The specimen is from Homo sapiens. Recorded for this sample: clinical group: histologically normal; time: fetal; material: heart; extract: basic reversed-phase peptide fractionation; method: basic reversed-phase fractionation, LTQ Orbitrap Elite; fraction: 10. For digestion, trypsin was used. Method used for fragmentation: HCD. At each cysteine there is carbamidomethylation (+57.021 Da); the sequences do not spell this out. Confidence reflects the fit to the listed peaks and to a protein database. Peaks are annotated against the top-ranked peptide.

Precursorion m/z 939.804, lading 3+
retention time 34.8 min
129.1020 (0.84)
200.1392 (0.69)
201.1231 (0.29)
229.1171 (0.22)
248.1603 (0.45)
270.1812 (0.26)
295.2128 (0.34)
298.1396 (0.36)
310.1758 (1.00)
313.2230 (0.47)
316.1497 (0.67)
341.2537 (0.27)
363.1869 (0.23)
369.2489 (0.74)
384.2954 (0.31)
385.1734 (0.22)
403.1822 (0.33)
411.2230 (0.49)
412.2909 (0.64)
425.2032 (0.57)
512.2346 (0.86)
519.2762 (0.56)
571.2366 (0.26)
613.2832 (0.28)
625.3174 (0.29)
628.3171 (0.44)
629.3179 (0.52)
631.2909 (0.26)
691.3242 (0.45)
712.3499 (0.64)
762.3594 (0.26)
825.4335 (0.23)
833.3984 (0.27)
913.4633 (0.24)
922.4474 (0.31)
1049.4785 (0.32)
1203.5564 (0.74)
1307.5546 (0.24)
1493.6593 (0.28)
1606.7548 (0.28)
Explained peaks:
129.1020: y1-H2O
200.1392: b2
248.1603: y2
295.2128: b3-H2O
298.1396: int. SVE-H2O
313.2230: b3
316.1497: int. SVE
341.2537: int. KLV
363.1869: y3
384.2954: a4
412.2909: b4
519.2762: y5
571.2366: int. PSQEE
691.3242: y7
762.3594: y8
833.3984: y9
1049.4785: y11
1203.5564: y23^2+
1307.5546: y13
1493.6593: y15
1606.7548: y16
Sequences that fit: {"AKLVPSQEETKLSVEESEAAGDGVDTK": "firm, 99%"}
Theoretical neutral mass: 2816.3927 Da | Bonds covered: 13 of 26 | Source protein: Nuclear autoantigenic sperm protein (NASP, P49321) | Protein positions: 416-442 | Organism: Homo sapiens | Residues whose order the peaks leave open: A1-K2, P5-K11, S13-V14, S17-E18, G21-D22, G23-V24, T26-K27